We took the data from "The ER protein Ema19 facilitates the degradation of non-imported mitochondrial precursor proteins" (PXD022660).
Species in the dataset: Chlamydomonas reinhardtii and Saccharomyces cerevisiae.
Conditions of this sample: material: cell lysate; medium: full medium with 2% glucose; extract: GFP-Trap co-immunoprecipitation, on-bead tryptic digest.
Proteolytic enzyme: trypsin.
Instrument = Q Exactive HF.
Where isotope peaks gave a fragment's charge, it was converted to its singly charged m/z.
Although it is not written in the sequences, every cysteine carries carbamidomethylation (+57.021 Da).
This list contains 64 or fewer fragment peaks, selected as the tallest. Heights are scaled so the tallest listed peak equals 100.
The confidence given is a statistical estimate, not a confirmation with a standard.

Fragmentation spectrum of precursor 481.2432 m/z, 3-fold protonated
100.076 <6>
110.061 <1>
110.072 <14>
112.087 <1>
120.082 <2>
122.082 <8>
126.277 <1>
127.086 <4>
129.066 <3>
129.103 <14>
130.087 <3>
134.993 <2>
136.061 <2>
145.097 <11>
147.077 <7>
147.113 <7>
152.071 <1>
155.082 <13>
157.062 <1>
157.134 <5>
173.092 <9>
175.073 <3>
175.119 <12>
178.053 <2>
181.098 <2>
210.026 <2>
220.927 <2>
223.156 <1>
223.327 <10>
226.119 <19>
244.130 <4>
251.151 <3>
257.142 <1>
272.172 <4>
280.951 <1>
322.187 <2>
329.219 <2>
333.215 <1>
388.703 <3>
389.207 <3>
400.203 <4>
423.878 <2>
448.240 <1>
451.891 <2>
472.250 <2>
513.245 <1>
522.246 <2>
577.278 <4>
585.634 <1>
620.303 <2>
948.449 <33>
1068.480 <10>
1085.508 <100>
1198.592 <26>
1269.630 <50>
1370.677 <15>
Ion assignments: 175.119 [y1]; 620.303 [y5]; 388.703 [y6^2]; 948.449 [y8]; 1085.508 [y9]; 1198.592 [y10]; 400.203 [y10^3]; 1269.630 [y11]; 423.878 [y11^3]; 1370.677 [y12]; 173.092 [b2]; 244.130 [b3]; 1068.480 [y9-17]; 155.082 [b2-18]; 226.119 [b3-18]; 145.097 [a2]; 223.156 [int(IH-28)]; 251.151 [int(IH)]; 322.187 [int(AIH)]; 110.072 [imm(H)]; 112.087 [imm(R-17)]
Top candidate: ATAIHGDRTQSER (very strong)
Molecular formula: C57H96N22O22; Calculated monoisotopic mass: 1440.7070 Da; Error: +0.6 ppm; Cleavages seen: 8 of 12; Source protein: ATP-dependent RNA helicase DED1 (DED1, P06634); Location: 426-438; Residues the ladder does not order: G6-D7, T9-E12